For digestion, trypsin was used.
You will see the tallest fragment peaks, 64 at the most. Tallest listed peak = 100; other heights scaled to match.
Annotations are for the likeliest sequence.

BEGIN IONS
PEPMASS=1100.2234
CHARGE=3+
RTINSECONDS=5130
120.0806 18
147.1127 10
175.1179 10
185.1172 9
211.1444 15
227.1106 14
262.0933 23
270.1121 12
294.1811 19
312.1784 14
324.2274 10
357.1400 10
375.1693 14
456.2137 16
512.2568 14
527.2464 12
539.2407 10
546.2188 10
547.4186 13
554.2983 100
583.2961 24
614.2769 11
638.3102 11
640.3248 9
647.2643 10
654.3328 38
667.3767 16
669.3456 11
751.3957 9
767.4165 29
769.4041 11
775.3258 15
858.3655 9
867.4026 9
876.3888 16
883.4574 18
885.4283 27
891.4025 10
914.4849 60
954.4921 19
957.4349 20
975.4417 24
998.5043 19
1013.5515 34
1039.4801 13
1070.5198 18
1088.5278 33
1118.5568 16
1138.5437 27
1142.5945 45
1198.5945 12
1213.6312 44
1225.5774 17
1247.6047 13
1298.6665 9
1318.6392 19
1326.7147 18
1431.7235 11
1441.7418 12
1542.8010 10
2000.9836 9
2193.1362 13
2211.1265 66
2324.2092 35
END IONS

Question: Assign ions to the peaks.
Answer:
  120.08 F immonium
  175.12 y1
  211.14 internal LP
  312.18 y2
  324.23 internal LPL
  512.26 y4
  546.22 b5
  583.30 y5
  647.26 b6
  654.33 y6
  669.35 internal PLLTED
  767.42 y7
  775.33 b7
  858.37 b8-H2O
  885.43 y16-NH3++
  914.48 y8
  957.43 b9-H2O
  975.44 b9
  1013.55 y9
  1070.52 b10-H2O
  1088.53 b10
  1142.59 y10
  1213.63 y11
  1298.67 b12
  1326.71 y12
  1441.74 y13
  1542.80 y14
  2000.98 y18
  2193.14 y20-H2O
  2211.13 y20
  2324.21 y21

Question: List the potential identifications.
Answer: FGDPETQTVLPLLTEDTDLAEVFLAAAEHR
Match confidence: high, 99%

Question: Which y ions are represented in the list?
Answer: y1, y2, y4, y5, y6, y7, y8, y9, y10, y11, y12, y13, y14, y18, y20 and y21.

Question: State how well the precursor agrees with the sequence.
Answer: +2.4 ppm, based on a calculated m/z of 1100.2208.

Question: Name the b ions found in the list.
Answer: b5, b6, b7, b9, b10 and b12.